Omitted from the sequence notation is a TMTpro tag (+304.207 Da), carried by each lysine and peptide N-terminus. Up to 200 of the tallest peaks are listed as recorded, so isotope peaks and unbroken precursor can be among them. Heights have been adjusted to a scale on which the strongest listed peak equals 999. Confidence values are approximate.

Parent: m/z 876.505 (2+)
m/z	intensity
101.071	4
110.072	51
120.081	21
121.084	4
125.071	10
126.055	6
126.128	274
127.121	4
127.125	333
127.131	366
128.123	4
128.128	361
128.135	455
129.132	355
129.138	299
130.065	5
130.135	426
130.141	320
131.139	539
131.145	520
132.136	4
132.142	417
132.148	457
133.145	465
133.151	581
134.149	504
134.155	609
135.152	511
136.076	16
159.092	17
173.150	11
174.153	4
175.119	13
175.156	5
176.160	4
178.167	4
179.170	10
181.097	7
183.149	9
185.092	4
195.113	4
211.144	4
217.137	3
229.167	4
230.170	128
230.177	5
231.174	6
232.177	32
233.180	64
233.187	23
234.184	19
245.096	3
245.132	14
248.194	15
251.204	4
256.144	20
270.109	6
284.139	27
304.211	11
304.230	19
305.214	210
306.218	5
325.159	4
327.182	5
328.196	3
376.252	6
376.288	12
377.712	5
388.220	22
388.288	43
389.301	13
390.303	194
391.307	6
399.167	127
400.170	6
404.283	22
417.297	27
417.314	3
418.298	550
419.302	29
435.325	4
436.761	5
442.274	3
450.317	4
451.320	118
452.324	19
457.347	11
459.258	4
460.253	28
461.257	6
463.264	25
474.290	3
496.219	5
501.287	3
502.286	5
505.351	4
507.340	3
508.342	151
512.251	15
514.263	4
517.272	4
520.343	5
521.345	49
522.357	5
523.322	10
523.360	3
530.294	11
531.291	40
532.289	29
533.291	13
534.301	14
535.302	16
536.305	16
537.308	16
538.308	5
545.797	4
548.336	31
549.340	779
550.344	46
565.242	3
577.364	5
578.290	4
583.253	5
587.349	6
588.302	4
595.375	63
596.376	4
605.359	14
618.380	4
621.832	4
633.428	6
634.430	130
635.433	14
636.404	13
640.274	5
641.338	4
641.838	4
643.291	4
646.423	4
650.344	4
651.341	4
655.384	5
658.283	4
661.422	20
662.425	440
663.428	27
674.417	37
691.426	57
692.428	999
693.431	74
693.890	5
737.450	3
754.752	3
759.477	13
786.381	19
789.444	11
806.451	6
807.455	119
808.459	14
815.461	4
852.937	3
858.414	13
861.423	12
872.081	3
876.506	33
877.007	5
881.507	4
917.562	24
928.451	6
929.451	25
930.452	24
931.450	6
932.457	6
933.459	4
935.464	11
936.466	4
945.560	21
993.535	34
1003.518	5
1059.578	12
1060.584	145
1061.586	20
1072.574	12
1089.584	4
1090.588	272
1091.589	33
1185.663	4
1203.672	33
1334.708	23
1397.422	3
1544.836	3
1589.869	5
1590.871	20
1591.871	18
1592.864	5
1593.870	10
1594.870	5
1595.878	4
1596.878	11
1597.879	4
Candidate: IMLPWDPSGK
Posterior probability: 99%
Molecular formula: C69[13C]14H132N14[15N]4O20S
Calculated monoisotopic mass: 1750.9937 Da
Intensity explained: 90%
Bonds covered: 9 of 9
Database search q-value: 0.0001
Protein: Small ribosomal subunit protein uS3 (Rps3, P62908)
Protein positions: 188-197
Protein's organism: Mus musculus
Neutral mass: 1750.995 Da
Order taken from the database: none
Annotation: {"451.320": "y1", "508.342": "y2", "595.375": "y3", "692.428": "y4", "807.455": "y5", "993.535": "y6", "1090.588": "y7", "545.797": "y7^2+", "1203.672": "y8", "1334.708": "y9", "418.298": "b1", "549.340": "b2", "662.425": "b3", "759.477": "b4", "945.560": "b5", "1060.584": "b6", "577.364": "y3-H2O", "674.417": "y4-H2O", "789.444": "y5-H2O", "1072.574": "y7-H2O", "1185.663": "y8-H2O", "390.303": "a1", "521.345": "a2", "634.430": "a3", "917.562": "a5", "876.506": "precursor^2+", "183.149": "int(LP-CO)", "185.092": "int(PS)", "211.144": "int(LP)", "217.137": "int(ML-CO)", "245.132": "int(ML)", "256.144": "int(PW-CO)", "284.139": "int(PW)", "399.167": "int(PWD)", "496.219": "int(PWDP)", "512.251": "int(LPWD)", "583.253": "int(PWDPS)", "640.274": "int(PWDPSG)", "159.092": "imm. W", "305.214": "tag ion", "126.128": "reporter ion", "127.121": "reporter ion", "127.125": "reporter ion", "127.131": "reporter ion", "128.123": "reporter ion", "128.128": "reporter ion", "128.135": "reporter ion", "129.132": "reporter ion", "129.138": "reporter ion", "130.135": "reporter ion", "130.141": "reporter ion", "131.139": "reporter ion", "131.145": "reporter ion", "132.136": "reporter ion", "132.142": "reporter ion", "132.148": "reporter ion", "133.145": "reporter ion", "133.151": "reporter ion", "134.149": "reporter ion", "134.155": "reporter ion", "135.152": "reporter ion", "306.218": "tag ion 13C", "391.307": "a1 13C", "400.170": "int(PWD) 13C", "419.302": "b1 13C", "452.324": "y1 13C", "550.344": "b2 13C", "596.376": "y3 13C", "635.433": "a3 13C", "663.428": "b3 13C", "693.431": "y4 13C", "808.459": "y5 13C", "877.007": "precursor^2+ 13C", "1061.586": "b6 13C", "1091.589": "y7 13C"}

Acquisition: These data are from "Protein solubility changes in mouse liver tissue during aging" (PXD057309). The material is from Mus musculus. Recorded for this sample: run type: fraction series; material: liver; fraction: 15. For digestion, trypsin was used. The fragmentation method was HCD, and the measurements were made on Orbitrap Exploris 480.